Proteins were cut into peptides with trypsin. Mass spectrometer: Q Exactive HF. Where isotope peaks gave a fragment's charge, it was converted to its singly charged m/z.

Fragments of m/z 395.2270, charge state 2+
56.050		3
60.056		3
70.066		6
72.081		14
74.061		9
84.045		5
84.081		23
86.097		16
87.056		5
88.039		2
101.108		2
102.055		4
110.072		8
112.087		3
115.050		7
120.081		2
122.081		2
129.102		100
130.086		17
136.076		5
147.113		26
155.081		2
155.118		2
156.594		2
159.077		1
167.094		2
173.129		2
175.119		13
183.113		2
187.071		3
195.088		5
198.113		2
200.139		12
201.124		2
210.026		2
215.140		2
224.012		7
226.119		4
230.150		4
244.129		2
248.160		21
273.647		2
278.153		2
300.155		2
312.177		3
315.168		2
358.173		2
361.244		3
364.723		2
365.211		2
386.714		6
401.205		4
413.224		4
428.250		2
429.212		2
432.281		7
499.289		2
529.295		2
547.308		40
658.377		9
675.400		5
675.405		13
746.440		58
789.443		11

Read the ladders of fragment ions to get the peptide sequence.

Precursor m/z = 395.2270, charge = 2+, neutral mass = 788.439 Da.

y ions: C-terminus first, starting mass water plus a proton (19.018):
y1 147.113: +128.095 = K
y2 248.160: +101.047 = T
y3 361.244: +113.084 = L/I
y4 432.281: +71.037 = A
y5 547.308: +115.027 = D
y6 675.405: +128.097 = K
MH+ minus the last y ion: 114.04 = a gap consistent with N, or G + G

Start at 1.007 (a proton) and follow the b series from the N-terminus:
b? 115.050: +114.043 = a gap consistent with N, or G + G
b? 358.173: +243.123 = perhaps D + K, or R + S (order unknown)
b? 429.212: +71.039 = A
Whole peptide (MH+, less water) minus the last b ion: 342.22 = a gap, left open

Together the steps give <114.043>KDALTK, with each open stretch written as its mass. Mass does not tell L from I, so L stands for either.

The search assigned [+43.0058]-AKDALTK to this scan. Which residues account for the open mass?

[+43.0058]-A weighs 114.043, for the gap of 114.043.
Peptide mass: 788.439 Da (calculated).

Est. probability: 0.90
Assigned peaks: y1-H2O = 129.102 | y5 = 547.308 | y1 = 147.113 | K-NH3 immonium = 84.081 | y2 = 248.160 | y1-NH3 = 130.086 | L/I immonium = 86.097 | y6 = 675.405 | prec = 789.443 | y6-NH3 = 658.377 | T immonium = 74.061 | y4 = 432.281 | b1 = 115.050 | prec-NH3++ = 386.714 | a1 = 87.056 | b2-NH3 = 226.119 | y2-H2O = 230.150 | int DALT = 401.205 | y3 = 361.244 | int DAL = 300.155 | b3 = 358.173 | int KDA = 315.168 | b4 = 429.212 | y5-H2O = 529.295 | K immonium = 101.108 | int KDAL = 428.250 | D immonium = 88.039